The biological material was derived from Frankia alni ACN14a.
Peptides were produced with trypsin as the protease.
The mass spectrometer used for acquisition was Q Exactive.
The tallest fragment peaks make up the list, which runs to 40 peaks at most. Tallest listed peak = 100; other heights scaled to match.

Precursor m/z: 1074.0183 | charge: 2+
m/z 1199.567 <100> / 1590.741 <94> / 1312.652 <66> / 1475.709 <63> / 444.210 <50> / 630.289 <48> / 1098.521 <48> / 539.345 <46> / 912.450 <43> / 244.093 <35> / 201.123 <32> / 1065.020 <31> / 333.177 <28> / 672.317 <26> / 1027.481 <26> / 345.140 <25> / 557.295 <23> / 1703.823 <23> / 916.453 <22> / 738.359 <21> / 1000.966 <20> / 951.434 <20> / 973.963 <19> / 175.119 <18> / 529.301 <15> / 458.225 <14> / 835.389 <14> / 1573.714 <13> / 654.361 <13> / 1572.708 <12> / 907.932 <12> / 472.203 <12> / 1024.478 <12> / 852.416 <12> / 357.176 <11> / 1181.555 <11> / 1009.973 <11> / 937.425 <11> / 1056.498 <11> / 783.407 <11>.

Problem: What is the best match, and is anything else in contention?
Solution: VTDQIDYLTADEEDRHVK
Match confidence: almost certain

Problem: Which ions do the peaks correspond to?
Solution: 1199.567 = y10, 1590.741 = y13, 1312.652 = y11, 1475.709 = y12, 444.210 = b4, 1098.521 = y9, 539.345 = y4, 912.450 = y7, 244.093 = internal DQ, 201.123 = b2, 1065.020 = parent-H2O^2, 672.317 = b6, 1027.481 = y8, 345.140 = internal TDQ, 557.295 = b5, 1703.823 = y14, 916.453 = y15^2, 738.359 = y12^2, 1000.966 = b17^2, 951.434 = b16^2, 973.963 = y16^2, 529.301 = a5, 458.225 = internal TDQI, 835.389 = b7, 1573.714 = y13-NH3, 654.361 = y5, 1572.708 = y13-H2O, 907.932 = y15-NH3^2, 472.203 = internal DQID, 1024.478 = y17^2, 852.416 = y14^2, 357.176 = internal DQI, 1181.555 = y10-H2O, 783.407 = y6

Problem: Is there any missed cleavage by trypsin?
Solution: 1 missed, following R15.